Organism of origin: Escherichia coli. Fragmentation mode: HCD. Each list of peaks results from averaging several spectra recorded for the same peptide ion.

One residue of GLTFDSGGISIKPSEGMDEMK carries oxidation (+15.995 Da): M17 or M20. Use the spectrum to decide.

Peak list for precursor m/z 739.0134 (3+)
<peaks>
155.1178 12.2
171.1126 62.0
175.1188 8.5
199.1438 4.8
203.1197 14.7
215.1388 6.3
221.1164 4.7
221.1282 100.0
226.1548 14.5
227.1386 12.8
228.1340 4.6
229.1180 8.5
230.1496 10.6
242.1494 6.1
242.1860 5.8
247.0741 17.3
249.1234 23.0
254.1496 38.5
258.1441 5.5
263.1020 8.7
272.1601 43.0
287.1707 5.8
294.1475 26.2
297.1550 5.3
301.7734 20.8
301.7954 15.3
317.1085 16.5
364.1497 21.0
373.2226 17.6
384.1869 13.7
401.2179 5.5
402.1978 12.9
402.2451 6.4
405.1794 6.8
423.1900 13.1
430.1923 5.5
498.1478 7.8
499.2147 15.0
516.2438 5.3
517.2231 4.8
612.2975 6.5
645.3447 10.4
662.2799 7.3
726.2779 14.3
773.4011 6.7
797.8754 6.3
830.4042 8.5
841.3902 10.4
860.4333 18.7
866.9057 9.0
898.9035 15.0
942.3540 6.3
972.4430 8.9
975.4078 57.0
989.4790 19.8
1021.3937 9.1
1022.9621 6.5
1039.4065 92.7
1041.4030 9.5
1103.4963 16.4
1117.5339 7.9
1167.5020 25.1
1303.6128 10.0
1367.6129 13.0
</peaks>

The modification resides on M20; written in full, GLTFDSGGISIKPSEGMDEM[Oxidation]K. The ion evidence from y2 at 294.1475 and y3 at 423.1900 matches a modified M20 and not a modification on M17.

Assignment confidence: near certain, 99%
Assigned peaks:
- int. TF-CO, 221.1282
- y9, 1039.4065
- b2, 171.1126
- y9-CH4SO, 975.4078
- b3, 272.1601
- b3-H2O, 254.1496
- y2, 294.1475
- y10, 1167.5020
- int. TF, 249.1234
- int. TFD, 364.1497
- int. MD, 247.0741
- int. DSGG, 317.1085
- y10-CH4SO, 1103.4963
- y17^2, 898.9035
- int. KP, 226.1548
- y6, 726.2779
- y3, 423.1900
- y12, 1367.6129
- y2-CH4SO, 230.1496
- y16^2, 841.3902
- y12-CH4SO, 1303.6128
- y9-H2O, 1021.3937
- y17-CH4SO^2, 866.9057
- y18^2, 972.4430
- int. FD, 263.1020
- b9-H2O, 830.4042
- y6-CH4SO, 662.2799
- y3-H2O, 405.1794
- y19^2, 1022.9621
- int. LT, 215.1388
- y15^2, 797.8754
- y8, 942.3540
- int. IK, 242.1860
- b4-H2O, 401.2179
- int. GIS, 258.1441
- b5-H2O, 516.2438
- int. GGI, 228.1340